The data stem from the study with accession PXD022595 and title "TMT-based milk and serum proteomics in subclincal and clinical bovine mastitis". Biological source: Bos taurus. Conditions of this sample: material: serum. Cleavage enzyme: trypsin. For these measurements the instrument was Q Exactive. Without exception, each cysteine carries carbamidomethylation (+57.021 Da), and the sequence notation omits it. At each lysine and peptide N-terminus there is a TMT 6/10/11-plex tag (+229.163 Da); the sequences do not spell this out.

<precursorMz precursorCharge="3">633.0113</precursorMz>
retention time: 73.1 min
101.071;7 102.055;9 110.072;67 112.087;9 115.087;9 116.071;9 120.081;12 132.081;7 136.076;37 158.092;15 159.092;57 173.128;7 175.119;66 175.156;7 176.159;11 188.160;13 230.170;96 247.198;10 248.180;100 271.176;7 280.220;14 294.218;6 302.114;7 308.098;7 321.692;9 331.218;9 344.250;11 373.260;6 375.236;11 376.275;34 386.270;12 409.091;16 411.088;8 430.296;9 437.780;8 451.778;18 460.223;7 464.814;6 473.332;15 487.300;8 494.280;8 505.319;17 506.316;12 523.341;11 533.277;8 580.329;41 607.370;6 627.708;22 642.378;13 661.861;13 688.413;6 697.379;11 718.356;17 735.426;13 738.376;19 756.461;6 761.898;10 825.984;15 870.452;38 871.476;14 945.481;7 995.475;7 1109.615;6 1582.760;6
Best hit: KWEAADYAESLR (highly likely, 85%); alternatively KWEAEGYAESLR (less likely, 10%)
More than one peptide fits the precursor and some of the fragments.
PTMs: only the fixed ones | Formula: C80[13C]8H135N19[15N]2O25 | Calculated monoisotopic mass: 1896.0147 Da | Explained intensity: 40% | Cleavages seen: 8 of 11 | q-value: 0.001
What each peak is (best match): {"immonium E": 102.055, "immonium R-NH3": 112.087, "immonium Y": 136.076, "y1-NH3": 158.092, "immonium W": 159.092, "y1": 175.119, "cleaved tag": 230.170, "y2-NH3": 271.176, "b1^2+": 294.218, "y3": 375.236, "b3^2+": 451.778, "b4^2+": 487.300, "b6^2+": 580.329, "b7^2+": 661.861, "b8^2+": 697.379, "y6": 738.376, "b9^2+": 761.898, "y9": 995.475}